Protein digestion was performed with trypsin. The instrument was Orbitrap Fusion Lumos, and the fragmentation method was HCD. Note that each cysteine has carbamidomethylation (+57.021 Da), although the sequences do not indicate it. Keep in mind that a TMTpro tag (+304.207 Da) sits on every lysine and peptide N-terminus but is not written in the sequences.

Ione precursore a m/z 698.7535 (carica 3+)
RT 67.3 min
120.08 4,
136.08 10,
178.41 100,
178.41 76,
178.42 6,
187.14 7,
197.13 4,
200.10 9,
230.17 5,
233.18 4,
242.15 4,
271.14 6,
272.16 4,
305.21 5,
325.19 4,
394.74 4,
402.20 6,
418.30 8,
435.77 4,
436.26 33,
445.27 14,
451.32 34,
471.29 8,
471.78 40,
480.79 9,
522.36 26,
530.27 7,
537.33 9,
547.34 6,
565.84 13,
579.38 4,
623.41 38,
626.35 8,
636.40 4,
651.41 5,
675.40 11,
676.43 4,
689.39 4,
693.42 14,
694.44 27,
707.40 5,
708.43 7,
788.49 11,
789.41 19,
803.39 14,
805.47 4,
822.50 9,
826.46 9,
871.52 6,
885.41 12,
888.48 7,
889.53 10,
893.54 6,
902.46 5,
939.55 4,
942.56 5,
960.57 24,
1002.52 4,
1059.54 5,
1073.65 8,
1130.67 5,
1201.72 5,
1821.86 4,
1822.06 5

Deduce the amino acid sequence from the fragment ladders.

The precursor ion at m/z 698.7535 carries charge 3+, so its neutral mass is 2093.239 Da.

y ladder from the C-terminus, baseline water + proton = 19.018:
y1 451.32: +432.30 = K(+304.21)
y2 522.36: +71.04 = A
y3 623.41: +101.05 = T
y4 694.44: +71.03 = A
y5 822.50: +128.06 = Q
y6 893.54: +71.04 = A
Gap between the last y ion and the whole peptide (MH+): 1200.71 = an unresolved gap

b ions: N-terminus first, starting mass one proton (1.007):
b1 418.30: +417.29 = L/I with the terminal +304.21
b2 547.34: +129.04 = possibly E
b3 675.40: +128.06 = Q
b4 788.49: +113.09 = L/I
b5 889.53: +101.04 = T
b6 960.57: +71.04 = A
b7 1073.65: +113.08 = L/I
b8 1130.67: +57.02 = G
b9 1201.72: +71.05 = A

What the steps support is L{129.04}QLTALGAAQATAK; they leave the rest open. Any L could be I.

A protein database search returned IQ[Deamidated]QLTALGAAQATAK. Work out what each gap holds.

Q[Deamidated] accounts for the 129.04 gap (calc. 129.043).
Calculated mass 2093.234 Da; observed 2093.239 Da.

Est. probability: 95%
Fragment annotation:
ion	m/z
internal GAA	200.10
internal ALG	242.15
internal AAQ	271.14
whole tag	305.21
b1	418.30
y1	451.32
y2	522.36
b2	547.34
y3	623.41
b3	675.40
y4-H2O	676.43
y4	694.44
b4	788.49
y5-NH3	805.47
y5	822.50
b5-H2O	871.52
b5	889.53
y6	893.54
b6-H2O	942.56
b6	960.57
b7	1073.65
b8	1130.67
b9	1201.72